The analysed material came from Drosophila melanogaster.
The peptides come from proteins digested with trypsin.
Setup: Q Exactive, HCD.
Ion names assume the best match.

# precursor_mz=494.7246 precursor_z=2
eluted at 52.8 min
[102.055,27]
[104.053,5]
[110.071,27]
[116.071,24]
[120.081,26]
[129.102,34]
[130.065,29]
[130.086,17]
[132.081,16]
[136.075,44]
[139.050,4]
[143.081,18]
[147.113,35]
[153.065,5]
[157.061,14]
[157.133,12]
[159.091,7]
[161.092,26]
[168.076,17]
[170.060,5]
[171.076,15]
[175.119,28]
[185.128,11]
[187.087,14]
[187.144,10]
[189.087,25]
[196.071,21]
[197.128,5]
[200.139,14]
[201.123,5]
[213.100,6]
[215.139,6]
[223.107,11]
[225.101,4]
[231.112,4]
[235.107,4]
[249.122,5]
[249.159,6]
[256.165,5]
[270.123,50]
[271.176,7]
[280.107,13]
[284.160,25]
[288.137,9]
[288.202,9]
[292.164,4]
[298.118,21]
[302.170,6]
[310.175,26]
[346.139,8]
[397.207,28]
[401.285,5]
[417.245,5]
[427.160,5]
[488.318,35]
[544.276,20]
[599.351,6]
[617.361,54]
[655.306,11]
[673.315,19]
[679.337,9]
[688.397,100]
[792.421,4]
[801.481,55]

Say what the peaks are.
147.11 y1+ +K; 310.18 y2+ +Y; 397.21 y3+ +S; 544.28 y4+ +F; 673.32 y5+ +E; 129.10 y1-H2O+; 130.09 y1-NH3+; 292.16 y2-H2O+; 655.31 y5-H2O+; 298.12 b2-H2O+; 427.16 b3-H2O+; 102.06 a1+; 288.14 a2+; 120.08 imm F; 136.08 imm Y; 159.09 imm W

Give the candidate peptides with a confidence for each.
EWEFSYK
P(correct): 0.99

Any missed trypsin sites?
No, none.